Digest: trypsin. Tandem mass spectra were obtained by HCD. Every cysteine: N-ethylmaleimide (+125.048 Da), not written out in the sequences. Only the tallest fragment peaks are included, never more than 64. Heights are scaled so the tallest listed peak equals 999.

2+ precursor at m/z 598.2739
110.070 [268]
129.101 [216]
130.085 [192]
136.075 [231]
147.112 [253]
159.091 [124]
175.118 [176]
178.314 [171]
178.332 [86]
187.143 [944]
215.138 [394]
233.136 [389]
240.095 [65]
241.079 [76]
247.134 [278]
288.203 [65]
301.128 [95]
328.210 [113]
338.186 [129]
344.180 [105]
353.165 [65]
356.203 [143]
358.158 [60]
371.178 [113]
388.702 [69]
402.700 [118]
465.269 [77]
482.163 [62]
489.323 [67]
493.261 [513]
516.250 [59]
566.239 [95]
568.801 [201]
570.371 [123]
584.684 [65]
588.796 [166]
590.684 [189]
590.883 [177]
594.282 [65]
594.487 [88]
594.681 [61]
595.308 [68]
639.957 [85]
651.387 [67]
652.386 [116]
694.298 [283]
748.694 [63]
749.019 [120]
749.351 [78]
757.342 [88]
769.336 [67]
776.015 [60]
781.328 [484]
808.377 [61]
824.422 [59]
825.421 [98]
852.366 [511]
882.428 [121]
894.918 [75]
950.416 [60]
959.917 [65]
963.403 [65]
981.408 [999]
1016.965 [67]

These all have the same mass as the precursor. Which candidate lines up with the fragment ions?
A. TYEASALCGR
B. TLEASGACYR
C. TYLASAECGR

Answer B: TLEASGACYR. Matched ions (b and y): 1 for A, 9 for B and 1 for C.

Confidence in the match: high
Identified fragments:
136.075,imm Y
175.118,y1
187.143,a2
215.138,b2
338.186,y2
344.180,b3
566.239,y3
694.298,y5
781.328,y6
852.366,y7
963.403,y8-H2O
981.408,y8